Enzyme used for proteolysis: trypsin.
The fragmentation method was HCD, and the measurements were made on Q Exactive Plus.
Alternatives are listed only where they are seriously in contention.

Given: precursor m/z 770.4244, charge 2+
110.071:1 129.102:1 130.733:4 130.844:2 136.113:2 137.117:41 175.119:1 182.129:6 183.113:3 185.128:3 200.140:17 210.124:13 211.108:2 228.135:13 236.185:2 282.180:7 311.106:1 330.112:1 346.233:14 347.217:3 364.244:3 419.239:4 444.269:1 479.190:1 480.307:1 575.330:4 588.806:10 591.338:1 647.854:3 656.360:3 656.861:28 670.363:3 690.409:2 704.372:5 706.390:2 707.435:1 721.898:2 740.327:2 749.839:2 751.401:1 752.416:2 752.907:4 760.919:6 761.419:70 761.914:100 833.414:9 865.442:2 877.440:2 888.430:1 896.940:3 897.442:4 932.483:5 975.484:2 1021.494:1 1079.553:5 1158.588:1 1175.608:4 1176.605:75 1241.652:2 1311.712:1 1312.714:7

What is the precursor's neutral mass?
That works out to 1538.834 Da: (m/z − 1.00728) × 2.

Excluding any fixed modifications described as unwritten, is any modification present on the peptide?
Yes. Modification(s): a heavy SILAC label on K3 and a heavy SILAC label on R13.

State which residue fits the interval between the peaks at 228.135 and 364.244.
A residue mass of 136.109, that of lysine (K) with a heavy SILAC label, matches the observed gap of 136.109.

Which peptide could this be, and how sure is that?
QVK(+8)PFVEEGVHPR(+10), 99%

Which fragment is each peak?
H immonium = 110.07 | y1+ = 185.13 | a2+ = 200.14 | b2-H2O+ = 210.12 | b2-NH3+ = 211.11 | b2+ = 228.14 | int VK(+8) = 236.19 | y2+ = 282.18 | b3-H2O+ = 346.23 | b3-NH3+ = 347.22 | b3+ = 364.24 | y3+ = 419.24 | b4-NH3+ = 444.27 | int VK(+8)PF = 480.31 | y5+ = 575.33 | y10++ = 588.81 | b5-NH3+ = 591.34 | y11-H2O++ = 647.85 | y11++ = 656.86 | b6-NH3+ = 690.41 | y6+ = 704.37 | y12++ = 706.39 | b6+ = 707.44 | parent-H2O++ = 761.42 | parent-NH3++ = 761.91 | y7+ = 833.41 | y8+ = 932.48 | y9+ = 1079.55 | y10-H2O+ = 1158.59 | y10+ = 1176.61 | b11-NH3+ = 1241.65 | y11+ = 1312.71

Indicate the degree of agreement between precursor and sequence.
Since the calculated m/z is 770.4235, the error works out to +1.2 ppm.

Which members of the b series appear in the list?
b2, b3 and b6.

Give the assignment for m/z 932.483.
Ion y8+ is the peak at m/z 932.483: the last 8 residues (VEEGVHPR), charge 1+.